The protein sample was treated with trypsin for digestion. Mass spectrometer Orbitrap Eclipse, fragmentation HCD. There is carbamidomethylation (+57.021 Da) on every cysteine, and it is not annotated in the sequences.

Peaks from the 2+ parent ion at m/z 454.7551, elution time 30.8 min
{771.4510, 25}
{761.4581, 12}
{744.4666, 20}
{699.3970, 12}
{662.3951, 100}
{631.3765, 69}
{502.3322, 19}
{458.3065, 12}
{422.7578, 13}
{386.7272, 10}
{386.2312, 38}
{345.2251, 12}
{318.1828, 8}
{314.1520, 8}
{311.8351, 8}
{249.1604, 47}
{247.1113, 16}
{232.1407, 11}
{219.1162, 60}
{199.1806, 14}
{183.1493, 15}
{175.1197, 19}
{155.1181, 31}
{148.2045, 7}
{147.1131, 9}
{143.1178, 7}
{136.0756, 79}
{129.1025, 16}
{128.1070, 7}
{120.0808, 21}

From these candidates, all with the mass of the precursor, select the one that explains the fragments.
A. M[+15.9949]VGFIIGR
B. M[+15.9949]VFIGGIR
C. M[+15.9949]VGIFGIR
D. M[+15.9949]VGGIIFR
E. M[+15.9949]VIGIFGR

A

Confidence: 0.99
Assignments: 120.0808: imm. F; 175.1197: y1+; 219.1162: a2+; 232.1407: y2+; 247.1113: b2+; 318.1828: GFI internal; 345.2251: y3+; 422.7578: precursor-CH4SO++; 458.3065: y4+; 662.3951: y6+; 761.4581: y7+